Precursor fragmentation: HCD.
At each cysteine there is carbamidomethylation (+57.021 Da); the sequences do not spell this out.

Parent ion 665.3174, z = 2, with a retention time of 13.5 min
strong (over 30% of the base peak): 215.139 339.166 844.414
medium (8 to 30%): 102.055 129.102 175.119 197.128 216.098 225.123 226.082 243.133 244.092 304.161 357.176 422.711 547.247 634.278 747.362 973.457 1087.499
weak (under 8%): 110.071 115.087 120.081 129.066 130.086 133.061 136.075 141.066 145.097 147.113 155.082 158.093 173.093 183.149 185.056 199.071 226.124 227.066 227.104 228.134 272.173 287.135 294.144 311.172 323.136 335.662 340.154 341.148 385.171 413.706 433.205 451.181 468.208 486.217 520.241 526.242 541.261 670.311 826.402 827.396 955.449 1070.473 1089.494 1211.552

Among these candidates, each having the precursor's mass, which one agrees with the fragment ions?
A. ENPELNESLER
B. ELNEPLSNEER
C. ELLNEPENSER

It is B, ELNEPLSNEER.

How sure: confident
Marked peaks: 102.055 is a1; 158.093 is y1-NH3; 175.119 is y1; 215.139 is a2; 216.098 is internal NE-CO; 225.123 is b2-H2O; 226.082 is internal NE-H2O; 227.104 is internal EP; 228.134 is internal LN; 243.133 is b2; 244.092 is internal NE; 287.135 is y2-NH3; 304.161 is y2; 323.136 is internal NEP-H2O; 339.166 is b3-H2O; 340.154 is b3-NH3; 341.148 is internal NEP; 357.176 is b3; 413.706 is y7-H2O++; 422.711 is y7++; 433.205 is y3; 468.208 is b4-H2O; 486.217 is b4; 541.261 is internal PLSNE; 547.247 is y4; 634.278 is y5; 747.362 is y6; 826.402 is y7-H2O; 827.396 is y7-NH3; 844.414 is y7; 955.449 is y8-H2O; 973.457 is y8; 1070.473 is y9-NH3; 1087.499 is y9